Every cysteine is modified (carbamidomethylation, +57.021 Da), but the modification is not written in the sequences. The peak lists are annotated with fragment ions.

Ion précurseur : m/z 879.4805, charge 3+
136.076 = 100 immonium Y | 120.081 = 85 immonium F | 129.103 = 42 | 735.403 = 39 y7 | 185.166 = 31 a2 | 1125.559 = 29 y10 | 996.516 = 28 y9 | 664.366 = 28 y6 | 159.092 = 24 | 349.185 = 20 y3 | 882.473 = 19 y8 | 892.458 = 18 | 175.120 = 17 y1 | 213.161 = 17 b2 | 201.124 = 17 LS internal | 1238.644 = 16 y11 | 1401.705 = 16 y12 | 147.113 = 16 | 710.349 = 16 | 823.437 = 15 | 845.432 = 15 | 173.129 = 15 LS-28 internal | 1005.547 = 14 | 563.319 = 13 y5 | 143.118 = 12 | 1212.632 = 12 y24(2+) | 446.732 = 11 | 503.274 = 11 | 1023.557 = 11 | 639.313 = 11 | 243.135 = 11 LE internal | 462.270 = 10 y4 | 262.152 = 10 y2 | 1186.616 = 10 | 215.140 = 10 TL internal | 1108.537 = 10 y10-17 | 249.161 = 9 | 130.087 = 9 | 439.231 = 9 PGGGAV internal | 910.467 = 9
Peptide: LVPGGGAVEAALSIYLENFATTLSSR
Probability: 99%
Competing matches: n/a
PTMs: none | Calculated mass: 2635.3857 Da | Precursor mass error: +12.9 ppm | Intensity explained: 69% | Taxon: Bombyx mori | Observed mass: 2635.420 Da | Order not fixed by the main ion series: L1-V2, P3-I14

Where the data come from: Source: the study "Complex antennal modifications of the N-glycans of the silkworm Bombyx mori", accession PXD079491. Material from Bombyx mori was analysed. The sample: extract: HILIC glycopeptide enrichment, trypsin in-solution digest. Digestion was done with trypsin. Instrument: Q Exactive HF, HCD.